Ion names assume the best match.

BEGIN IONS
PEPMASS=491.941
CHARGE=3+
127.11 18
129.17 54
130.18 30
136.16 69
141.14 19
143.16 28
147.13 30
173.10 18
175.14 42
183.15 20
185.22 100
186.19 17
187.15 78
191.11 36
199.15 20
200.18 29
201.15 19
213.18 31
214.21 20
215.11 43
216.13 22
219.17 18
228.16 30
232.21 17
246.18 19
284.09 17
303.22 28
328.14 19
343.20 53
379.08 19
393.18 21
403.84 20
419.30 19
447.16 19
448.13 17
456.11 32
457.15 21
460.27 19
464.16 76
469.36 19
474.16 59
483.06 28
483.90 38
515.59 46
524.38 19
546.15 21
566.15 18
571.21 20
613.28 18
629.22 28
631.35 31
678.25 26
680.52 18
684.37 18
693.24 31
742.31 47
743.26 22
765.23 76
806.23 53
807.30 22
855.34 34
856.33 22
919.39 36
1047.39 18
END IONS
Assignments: 175.14 y1 +R | 303.22 y2 +K | 546.15 y4 +NE | 693.24 y5 +M[+15.9949] | 806.23 y6 +L | 403.84 y6 2+ | 919.39 y7 +I | 460.27 y7 2+ | 1047.39 y8 +Q | 524.38 y8 2+ | 631.35 y10 2+ +DV | 213.18 b2 +IV | 328.14 b3 +D | 185.22 a2 | 807.30 y6 isotope
Best candidate: IVDVQILM[+15.9949]NEKR
Probability: 99%
Formula: C63H112N18O20S
Calculated monoisotopic mass: 1472.8021 Da
Intensity explained: 25%
Bonds covered: 9 of 11

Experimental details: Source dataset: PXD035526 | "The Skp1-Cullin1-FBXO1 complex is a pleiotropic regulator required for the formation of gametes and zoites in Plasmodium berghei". The sample material stems from Plasmodium berghei anka. MS2 resolution: low (0.5 m/z tolerance).